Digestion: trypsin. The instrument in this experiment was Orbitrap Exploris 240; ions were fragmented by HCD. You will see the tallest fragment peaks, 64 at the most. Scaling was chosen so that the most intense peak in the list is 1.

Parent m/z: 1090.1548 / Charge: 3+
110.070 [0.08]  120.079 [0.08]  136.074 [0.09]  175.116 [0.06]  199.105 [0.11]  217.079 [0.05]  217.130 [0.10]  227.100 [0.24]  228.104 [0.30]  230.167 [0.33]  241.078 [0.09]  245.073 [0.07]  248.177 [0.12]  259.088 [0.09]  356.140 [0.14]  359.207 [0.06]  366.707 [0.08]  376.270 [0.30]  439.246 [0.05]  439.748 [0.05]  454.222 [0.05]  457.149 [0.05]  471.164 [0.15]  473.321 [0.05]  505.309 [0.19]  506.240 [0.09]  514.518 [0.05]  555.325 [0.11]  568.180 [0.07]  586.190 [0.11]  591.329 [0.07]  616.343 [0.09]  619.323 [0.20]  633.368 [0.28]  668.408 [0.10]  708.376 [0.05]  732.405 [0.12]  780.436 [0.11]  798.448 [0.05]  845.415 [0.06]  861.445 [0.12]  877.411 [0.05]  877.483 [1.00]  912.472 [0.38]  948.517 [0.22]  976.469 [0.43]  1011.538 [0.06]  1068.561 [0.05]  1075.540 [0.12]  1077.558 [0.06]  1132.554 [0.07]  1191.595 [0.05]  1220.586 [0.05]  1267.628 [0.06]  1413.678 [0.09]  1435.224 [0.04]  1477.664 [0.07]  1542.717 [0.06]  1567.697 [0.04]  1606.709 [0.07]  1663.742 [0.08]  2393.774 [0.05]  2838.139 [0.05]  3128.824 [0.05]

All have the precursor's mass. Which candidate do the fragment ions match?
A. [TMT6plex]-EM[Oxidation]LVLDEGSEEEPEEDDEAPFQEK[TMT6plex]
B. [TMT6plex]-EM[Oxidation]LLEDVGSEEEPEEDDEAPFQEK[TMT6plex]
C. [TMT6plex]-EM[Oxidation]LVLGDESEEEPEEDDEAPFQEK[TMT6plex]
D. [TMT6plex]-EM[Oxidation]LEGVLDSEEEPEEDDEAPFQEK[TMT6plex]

Which one? B, [TMT6plex]-EM[Oxidation]LLEDVGSEEEPEEDDEAPFQEK[TMT6plex].

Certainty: near certain
Fragment annotation: 120.079 -> immonium F, 199.105 -> internal EP-28, 217.079 -> internal SE, 227.100 -> internal EP, 230.167 -> whole tag, 241.078 -> internal EE-18, 245.073 -> internal ED, 259.088 -> internal EE, 356.140 -> internal EEP, 359.207 -> b1, 376.270 -> y1, 439.246 -> y5^2+, 439.748 -> y5^2+ isotope, 471.164 -> internal PEED, 505.309 -> y2, 506.240 -> b2, 555.325 -> b3-64, 586.190 -> internal PEEDD, 591.329 -> a3, 616.343 -> y3-17, 619.323 -> b3, 633.368 -> y3, 668.408 -> b4-64, 732.405 -> b4, 780.436 -> y4, 861.445 -> b5, 877.483 -> y5, 912.472 -> b6-64, 948.517 -> y6, 976.469 -> b6, 1011.538 -> b7-64, 1068.561 -> b8-64, 1075.540 -> b7, 1077.558 -> y7, 1132.554 -> b8, 1413.678 -> b11-64, 1477.664 -> b11, 1542.717 -> b12-64, 1606.709 -> b12